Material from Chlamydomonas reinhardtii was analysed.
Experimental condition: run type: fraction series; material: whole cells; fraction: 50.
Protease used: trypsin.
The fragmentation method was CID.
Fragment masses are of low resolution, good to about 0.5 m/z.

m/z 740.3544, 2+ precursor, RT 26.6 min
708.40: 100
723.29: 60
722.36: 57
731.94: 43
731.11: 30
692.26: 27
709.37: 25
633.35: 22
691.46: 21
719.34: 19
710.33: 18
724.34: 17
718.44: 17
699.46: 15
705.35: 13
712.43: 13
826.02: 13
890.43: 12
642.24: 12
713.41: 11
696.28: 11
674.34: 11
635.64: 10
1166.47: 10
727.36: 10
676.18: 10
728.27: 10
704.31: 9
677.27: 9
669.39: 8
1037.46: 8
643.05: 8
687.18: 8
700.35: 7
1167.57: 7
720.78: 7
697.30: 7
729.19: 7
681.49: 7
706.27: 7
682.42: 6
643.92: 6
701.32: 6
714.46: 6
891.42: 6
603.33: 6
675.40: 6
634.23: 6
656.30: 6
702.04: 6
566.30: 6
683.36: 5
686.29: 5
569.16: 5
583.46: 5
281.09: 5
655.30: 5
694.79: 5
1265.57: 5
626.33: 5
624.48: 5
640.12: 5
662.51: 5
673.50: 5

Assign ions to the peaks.
y5 603.33; y11 2+ 633.35; y6-H2O 656.30; y6 674.34; y6 M+1 675.40; p-H2O 2+ 731.11; y8 890.43; y8 M+1 891.42; y9 1037.46; y10 1166.47; y10 M+1 1167.57; y11 1265.57

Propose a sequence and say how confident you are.
* TLVEM[Oxidation]SEANNDLK - 99%

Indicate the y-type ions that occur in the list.
y5, y6, y8, y9, y10 and y11.

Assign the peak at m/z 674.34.
Ion: y6. m/z: 674.34. Corresponds to the last 6 residues (ANNDLK), charge 1+.

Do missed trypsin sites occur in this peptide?
No, none.

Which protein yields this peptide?
Uncharacterized protein (CHLRE_06g270750v5, A0A2K3DND3), residues 317 to 329.